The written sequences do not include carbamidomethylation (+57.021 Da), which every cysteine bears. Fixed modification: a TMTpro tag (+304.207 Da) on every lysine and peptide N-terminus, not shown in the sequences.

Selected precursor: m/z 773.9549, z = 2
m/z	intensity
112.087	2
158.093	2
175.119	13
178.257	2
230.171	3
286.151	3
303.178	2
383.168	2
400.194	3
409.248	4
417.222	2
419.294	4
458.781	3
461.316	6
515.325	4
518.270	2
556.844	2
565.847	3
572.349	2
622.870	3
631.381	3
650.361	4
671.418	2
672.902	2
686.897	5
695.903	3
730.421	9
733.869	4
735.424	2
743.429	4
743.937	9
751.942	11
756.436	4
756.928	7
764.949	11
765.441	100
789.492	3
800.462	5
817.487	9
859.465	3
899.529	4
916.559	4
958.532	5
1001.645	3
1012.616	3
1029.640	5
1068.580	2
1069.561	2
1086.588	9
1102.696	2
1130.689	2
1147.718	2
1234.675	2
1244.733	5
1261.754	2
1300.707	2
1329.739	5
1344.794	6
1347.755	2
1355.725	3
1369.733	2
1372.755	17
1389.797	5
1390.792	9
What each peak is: 112.09 (imm(R-NH3)); 158.09 (y(1)-NH3); 175.12 (y(1)); 286.15 (y(2)-NH3); 303.18 (y(2)); 400.19 (y(3)-NH3); 417.22 (y(3)); 458.78 (b(5)++); 461.32 (b(1)); 515.33 (b(6)++); 518.27 (y(4)); 556.84 (b(7)-H2O++); 565.85 (b(7)++); 572.35 (b(2)-NH3); 622.87 (b(8)++); 671.42 (b(3)-NH3); 686.90 (b(9)++); 730.42 (y(6)); 764.95 (precursor-H2O++); 765.44 (precursor-NH3++); 789.49 (a(4)); 800.46 (b(4)-NH3); 817.49 (b(4)); 859.47 (y(7)); 899.53 (b(5)-NH3); 916.56 (b(5)); 958.53 (y(8)); 1001.65 (a(6)); 1012.62 (b(6)-NH3); 1029.64 (b(6)); 1068.58 (y(9)-H2O); 1069.56 (y(9)-NH3); 1086.59 (y(9)); 1102.70 (a(7)); 1130.69 (b(7)); 1244.73 (b(8))
ID: RQVEVLTNQR, 0.99
Elemental formula: C59[13C]7H116N20[15N]2O20; Calculated monoisotopic mass: 1545.8912 Da; Precursor mass error: +2.6 ppm; Intensity explained: 66%; Backbone bonds with an ion: 9 of 9; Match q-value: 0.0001; From protein: Desmin (Des, P31001); Residues: 163-172

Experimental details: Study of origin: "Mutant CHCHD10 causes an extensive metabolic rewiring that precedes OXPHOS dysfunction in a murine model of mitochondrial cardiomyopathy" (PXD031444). Taxon: Mus musculus. The sample: material: heart. The proteins had been digested by trypsin. These are HCD spectra acquired on Orbitrap Fusion Lumos.